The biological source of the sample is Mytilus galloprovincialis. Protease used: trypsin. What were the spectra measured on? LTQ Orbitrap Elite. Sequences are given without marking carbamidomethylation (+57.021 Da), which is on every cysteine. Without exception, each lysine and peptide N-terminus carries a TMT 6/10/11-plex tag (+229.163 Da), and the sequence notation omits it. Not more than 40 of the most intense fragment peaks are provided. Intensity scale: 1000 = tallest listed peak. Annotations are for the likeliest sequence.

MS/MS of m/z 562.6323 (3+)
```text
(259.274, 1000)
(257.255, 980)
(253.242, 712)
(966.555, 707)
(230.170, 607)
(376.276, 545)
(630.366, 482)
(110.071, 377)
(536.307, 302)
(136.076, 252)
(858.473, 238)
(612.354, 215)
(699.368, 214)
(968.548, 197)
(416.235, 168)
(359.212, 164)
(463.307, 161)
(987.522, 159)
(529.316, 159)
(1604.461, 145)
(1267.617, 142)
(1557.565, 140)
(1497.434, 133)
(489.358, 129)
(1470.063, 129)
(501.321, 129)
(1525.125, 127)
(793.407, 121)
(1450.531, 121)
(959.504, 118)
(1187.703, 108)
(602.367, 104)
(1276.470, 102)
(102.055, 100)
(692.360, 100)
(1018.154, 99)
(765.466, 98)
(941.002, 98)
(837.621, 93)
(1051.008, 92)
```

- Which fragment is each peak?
  y(1) (376.276), y(2) (536.307), y(3) (699.368), b(1) (359.212), b(2) (416.235), b(3) (529.316), b(4) (630.366), b(6) (858.473), b(7) (987.522), b(4)-18 (612.354), a(3) (501.321), a(4) (602.367), Imm-E (102.055), Imm-Y (136.076), whole tag (230.170)

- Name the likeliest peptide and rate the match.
  EGITVEEYCK
Estimated probability: 0.99